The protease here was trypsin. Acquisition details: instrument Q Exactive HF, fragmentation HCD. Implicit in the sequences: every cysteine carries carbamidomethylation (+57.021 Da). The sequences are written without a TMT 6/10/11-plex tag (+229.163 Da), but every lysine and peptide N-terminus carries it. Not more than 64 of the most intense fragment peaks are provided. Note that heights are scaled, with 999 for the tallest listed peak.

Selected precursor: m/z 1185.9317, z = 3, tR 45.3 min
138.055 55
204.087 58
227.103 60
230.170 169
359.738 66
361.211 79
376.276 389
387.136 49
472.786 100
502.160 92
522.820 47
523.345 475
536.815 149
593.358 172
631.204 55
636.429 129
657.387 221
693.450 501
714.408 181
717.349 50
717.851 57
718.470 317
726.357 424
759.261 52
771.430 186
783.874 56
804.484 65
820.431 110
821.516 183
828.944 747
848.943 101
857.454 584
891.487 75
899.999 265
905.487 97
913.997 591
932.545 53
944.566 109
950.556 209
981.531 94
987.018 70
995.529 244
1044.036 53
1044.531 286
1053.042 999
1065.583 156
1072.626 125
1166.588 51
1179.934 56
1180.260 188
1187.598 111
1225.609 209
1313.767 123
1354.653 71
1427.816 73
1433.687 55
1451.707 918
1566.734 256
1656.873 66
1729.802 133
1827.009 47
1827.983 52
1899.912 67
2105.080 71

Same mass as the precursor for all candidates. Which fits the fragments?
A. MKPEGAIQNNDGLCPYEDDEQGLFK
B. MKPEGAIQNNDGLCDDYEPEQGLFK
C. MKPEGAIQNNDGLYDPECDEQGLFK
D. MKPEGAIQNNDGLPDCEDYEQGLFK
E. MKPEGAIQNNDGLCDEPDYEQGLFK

C = MKPEGAIQNNDGLYDPECDEQGLFK.

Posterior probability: 99%
Fragment ions:
- y1 +K, 376.276
- y2 +F, 523.345
- y3 +L, 636.429
- y4 +G, 693.450
- y5 +Q, 821.516
- y6 +E, 950.556
- y7 +D, 1065.583
- y8 +C, 1225.609
- y9 +E, 1354.653
- y10 +P, 1451.707
- y10^2, 726.357
- y11 +D, 1566.734
- y11^2, 783.874
- y12 +Y, 1729.802
- y14 +GL, 1899.912
- b1 +M, 361.211
- b2 +K, 718.470
- b2^2, 359.738
- b4 +PE, 944.566
- b4^2, 472.786
- b6 +GA, 1072.626
- b6^2, 536.815
- b7^2 +I, 593.358
- b8 +Q, 1313.767
- b8^2, 657.387
- b9 +N, 1427.816
- b9^2, 714.408
- b10^2 +N, 771.430
- b11 +D, 1656.873
- b11^2, 828.944
- b12^2 +G, 857.454
- b13^2 +L, 913.997
- b14^2 +Y, 995.529
- b15 +D, 2105.080
- b15^2, 1053.042
- y5-17, 804.484
- y6-18, 932.545
- y10-18, 1433.687
- y10-18^2, 717.349
- y10-17^2, 717.851
- b11-17^2, 820.431
- b12-17^2, 848.943
- b13-17^2, 905.487
- b14-17^2, 987.018
- b15-18^2, 1044.036
- b15-17^2, 1044.531
- prec-18^3, 1179.934
- prec-17^3, 1180.260
- internal-PE, 227.103
- internal-PEC, 387.136
- internal-DPEC, 502.160
- internal-PECDE, 631.204
- internal-PECDEQ, 759.261
- cleaved tag, 230.170